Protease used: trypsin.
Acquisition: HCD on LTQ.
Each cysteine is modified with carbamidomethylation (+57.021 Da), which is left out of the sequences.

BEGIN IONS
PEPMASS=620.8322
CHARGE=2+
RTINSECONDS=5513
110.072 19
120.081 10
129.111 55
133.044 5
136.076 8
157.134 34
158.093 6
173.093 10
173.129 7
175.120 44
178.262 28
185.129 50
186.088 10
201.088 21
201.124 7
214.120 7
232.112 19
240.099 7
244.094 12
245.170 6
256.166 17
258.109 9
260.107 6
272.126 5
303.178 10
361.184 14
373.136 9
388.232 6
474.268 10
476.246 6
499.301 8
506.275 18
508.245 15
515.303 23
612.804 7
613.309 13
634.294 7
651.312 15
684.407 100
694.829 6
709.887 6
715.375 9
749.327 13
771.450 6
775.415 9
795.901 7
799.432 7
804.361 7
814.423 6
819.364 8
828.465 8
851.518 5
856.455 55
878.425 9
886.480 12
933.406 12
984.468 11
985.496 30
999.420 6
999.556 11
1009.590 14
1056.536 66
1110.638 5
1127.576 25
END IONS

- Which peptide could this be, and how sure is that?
  IAAEGDPLLADR (99%)

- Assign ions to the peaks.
  684.407	y6
1056.536	y10
856.455	y8
185.129	b2
175.120	y1
157.134	a2
985.496	y9
1127.576	y11
201.088	int(AE)
256.166	b3
361.184	y3
173.093	int(AE-CO)
474.268	y4
373.136	int(AEGD)
258.109	int(AEG)
799.432	y7
240.099	int(AEG-H2O)
158.093	y1-NH3
272.126	int(AAE)